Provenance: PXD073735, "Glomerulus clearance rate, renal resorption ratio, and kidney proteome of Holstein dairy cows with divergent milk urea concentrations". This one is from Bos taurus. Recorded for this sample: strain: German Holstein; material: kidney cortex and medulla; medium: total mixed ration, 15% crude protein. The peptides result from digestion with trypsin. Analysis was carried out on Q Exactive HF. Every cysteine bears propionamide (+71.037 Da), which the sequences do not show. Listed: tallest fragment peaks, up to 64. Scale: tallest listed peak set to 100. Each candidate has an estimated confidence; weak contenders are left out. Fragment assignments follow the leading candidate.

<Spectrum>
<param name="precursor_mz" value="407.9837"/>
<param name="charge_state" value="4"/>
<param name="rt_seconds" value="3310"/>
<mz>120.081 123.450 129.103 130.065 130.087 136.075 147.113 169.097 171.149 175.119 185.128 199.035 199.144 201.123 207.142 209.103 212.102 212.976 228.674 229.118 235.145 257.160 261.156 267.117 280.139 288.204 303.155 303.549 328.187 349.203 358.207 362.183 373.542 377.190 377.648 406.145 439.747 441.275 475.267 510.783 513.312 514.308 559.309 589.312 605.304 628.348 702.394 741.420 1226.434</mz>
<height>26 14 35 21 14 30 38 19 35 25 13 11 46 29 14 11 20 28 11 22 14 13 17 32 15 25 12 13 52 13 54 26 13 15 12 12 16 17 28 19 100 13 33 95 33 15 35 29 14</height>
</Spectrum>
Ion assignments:
175.119  y1
288.204  y2
513.312  y4
257.160  y4 2+
628.348  y5
741.420  y6
439.747  y7 2+
475.267  y8 2+
510.783  y9 2+
559.309  y10 2+
199.144  b2
328.187  b3
441.275  b4
171.149  a2
280.139  int AAH
605.304  int PAAHLD
Proposed sequence: VVEIAPAAHLDPQLR [firm, 99%]
Calculated monoisotopic mass: 1627.9046 Da
Explained intensity: 40%
Bonds covered: 12 of 14
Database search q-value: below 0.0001
Protein match: Pyruvate carboxylase, mitochondrial (PC, Q29RK2)
Position in protein: 274-288
Protein's organism: Bos taurus
Precursor neutral mass: 1627.906 Da